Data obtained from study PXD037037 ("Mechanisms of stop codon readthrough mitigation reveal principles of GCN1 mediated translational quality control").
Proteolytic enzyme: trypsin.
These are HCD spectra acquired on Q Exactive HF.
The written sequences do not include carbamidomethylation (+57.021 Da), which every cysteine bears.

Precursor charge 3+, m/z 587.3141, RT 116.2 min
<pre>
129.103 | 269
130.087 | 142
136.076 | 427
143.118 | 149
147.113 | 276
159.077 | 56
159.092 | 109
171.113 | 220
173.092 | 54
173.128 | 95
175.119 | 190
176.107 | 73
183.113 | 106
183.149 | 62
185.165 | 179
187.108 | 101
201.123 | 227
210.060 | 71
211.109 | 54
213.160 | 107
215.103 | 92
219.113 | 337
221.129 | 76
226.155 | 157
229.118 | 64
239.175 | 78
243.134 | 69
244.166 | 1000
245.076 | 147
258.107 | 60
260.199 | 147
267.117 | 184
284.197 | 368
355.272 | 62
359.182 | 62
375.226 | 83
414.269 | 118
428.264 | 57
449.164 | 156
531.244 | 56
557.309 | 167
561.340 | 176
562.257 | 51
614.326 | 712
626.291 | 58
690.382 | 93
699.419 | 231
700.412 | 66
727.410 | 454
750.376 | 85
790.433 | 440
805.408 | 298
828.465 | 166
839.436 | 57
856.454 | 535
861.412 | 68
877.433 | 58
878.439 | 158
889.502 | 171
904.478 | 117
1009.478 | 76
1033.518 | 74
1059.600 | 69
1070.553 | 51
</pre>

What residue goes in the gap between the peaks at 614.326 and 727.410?
The spacing comes out at 113.084. That corresponds to leucine or isoleucine (L/I), residue mass 113.084.

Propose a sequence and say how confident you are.
TRVAEGLEVDEFGLPK, 0.99

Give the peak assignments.
129.103 y1-18; 130.087 y1-17; 143.118 int VA-28; 147.113 y1; 171.113 int VA; 187.108 int VD-28; 201.123 int EV-28; 211.109 int EV-18; 215.103 int VD; 226.155 y2-18; 229.118 int EV; 243.134 int LE; 244.166 y2; 245.076 int DE; 258.107 int AEG; 414.269 y4; 428.264 b4; 449.164 int DEFG; 557.309 b5; 561.340 y5; 614.326 b6; 690.382 y6; 699.419 a7; 727.410 b7; 750.376 b14-17(2+); 805.408 y7; 856.454 b8; 904.478 y8; 1033.518 y9; 1070.553 b10